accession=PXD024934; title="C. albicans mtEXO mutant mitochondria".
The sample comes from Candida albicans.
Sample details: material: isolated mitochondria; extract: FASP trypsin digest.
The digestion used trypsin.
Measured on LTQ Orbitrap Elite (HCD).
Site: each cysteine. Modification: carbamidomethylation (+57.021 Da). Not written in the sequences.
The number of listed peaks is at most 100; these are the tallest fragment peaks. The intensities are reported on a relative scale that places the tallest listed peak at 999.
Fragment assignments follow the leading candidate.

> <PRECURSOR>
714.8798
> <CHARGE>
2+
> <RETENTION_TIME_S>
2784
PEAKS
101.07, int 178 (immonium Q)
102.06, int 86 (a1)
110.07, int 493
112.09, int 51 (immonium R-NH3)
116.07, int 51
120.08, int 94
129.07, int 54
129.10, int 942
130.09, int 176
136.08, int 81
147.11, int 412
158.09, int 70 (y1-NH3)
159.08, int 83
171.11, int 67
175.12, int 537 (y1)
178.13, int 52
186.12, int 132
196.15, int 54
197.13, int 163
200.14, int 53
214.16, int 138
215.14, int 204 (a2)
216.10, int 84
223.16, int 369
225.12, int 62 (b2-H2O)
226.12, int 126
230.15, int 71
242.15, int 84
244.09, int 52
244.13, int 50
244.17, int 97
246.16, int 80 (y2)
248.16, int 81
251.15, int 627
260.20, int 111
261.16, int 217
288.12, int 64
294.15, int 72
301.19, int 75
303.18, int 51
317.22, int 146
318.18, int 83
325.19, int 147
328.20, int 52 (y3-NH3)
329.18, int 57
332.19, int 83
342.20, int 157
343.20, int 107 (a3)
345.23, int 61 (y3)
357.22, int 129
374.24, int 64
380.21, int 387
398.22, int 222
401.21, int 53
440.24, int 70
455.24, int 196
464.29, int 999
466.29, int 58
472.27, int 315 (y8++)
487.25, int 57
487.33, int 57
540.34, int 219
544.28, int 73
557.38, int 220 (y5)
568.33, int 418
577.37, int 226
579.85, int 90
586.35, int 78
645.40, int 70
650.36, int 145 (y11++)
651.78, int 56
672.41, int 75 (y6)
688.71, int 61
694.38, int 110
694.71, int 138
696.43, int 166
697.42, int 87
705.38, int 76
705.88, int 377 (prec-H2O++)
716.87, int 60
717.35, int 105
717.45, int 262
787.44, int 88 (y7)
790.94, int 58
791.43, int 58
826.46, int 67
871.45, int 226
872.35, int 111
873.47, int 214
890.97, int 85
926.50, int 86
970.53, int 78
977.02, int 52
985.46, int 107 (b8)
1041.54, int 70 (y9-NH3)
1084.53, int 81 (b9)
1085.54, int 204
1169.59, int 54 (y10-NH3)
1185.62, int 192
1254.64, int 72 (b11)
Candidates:
- EIQDRDDLVVAR, probability 0.99
PTMs: none
Elemental formula: C59H101N19O22
Explained intensity: 21%
Bond coverage: 9 of 11
Source protein: Uncharacterized protein (CAALFM_C202310WA, A0A1D8PGJ9)
Protein positions: 206-217
Residues the ladder does not order: I2-D4